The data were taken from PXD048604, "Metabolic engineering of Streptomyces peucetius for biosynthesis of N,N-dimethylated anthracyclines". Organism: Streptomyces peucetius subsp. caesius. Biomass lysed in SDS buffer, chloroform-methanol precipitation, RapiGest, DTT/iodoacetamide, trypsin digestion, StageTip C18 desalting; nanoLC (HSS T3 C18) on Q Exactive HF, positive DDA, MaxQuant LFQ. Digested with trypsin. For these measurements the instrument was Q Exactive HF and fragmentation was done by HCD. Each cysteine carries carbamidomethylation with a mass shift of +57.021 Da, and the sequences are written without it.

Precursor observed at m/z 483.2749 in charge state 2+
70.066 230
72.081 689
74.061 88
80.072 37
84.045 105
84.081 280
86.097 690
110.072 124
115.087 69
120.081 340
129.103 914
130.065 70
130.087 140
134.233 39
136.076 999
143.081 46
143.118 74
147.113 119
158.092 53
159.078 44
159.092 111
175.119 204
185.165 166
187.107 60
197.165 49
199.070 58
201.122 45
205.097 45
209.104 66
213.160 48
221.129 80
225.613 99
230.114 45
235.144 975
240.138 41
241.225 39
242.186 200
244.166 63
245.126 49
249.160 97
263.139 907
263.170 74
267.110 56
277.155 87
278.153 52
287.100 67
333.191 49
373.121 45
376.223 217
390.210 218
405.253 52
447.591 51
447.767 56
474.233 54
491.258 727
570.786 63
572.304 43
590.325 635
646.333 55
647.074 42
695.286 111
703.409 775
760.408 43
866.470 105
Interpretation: VYIVTGASR - weak; else VYLVTGASR - weak
The I/L forms fit the peaks equally well.
Fragment ions (best match):
72.081 immonium V
74.061 immonium T
86.097 immonium L/I
136.076 immonium Y
158.092 y1-NH3
159.078 int. TG
175.119 y1
185.165 int. IV-CO
201.122 int. VT
213.160 int. IV
230.114 int. TGA
235.144 a2
245.126 b2-H2O
249.160 int. YI-CO
263.139 b2
277.155 int. YI
333.191 y3
376.223 b3
390.210 y4
474.233 y5-NH3
491.258 y5
590.325 y6
703.409 y7
866.470 y8